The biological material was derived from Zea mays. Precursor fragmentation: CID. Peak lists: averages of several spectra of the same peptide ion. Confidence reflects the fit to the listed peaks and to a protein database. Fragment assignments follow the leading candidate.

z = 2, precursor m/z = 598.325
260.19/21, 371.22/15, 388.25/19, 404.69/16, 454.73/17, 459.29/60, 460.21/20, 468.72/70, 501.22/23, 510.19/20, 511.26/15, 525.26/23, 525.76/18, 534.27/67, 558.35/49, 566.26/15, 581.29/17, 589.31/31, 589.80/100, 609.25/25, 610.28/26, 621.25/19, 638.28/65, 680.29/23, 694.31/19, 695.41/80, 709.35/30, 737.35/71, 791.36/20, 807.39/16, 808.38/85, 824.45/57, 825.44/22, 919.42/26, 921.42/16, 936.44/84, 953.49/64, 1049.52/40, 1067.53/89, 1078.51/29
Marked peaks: y_2 (260.19), y_3-NH3 (371.22), y_3 (388.25), b_7++ (404.69), y_4 (459.29), b_8-NH3++ (460.21), b_8++ (468.72), b_4 (501.22), NEEH internal (510.19), b_9++ (525.26), y_9-NH3++ (525.76), y_9++ (534.27), y_5 (558.35), precursor-H2O++ (589.31), precursor-NH3++ (589.80), a_5 (610.28), b_5-NH3 (621.25), b_5 (638.28), y_6 (695.41), a_6 (709.35), b_6 (737.35), b_7-NH3 (791.36), b_7 (808.38), y_7 (824.45), b_8-NH3 (919.42), b_8 (936.44), y_8 (953.49), b_9 (1049.52), y_9 (1067.53)
Plausible peptides:
1. KNEEHVAQIK, very high
PTMs: none | Formula: C51H86N16O17 | Theoretical neutral mass: 1194.6357 Da | Intensity explained: 86%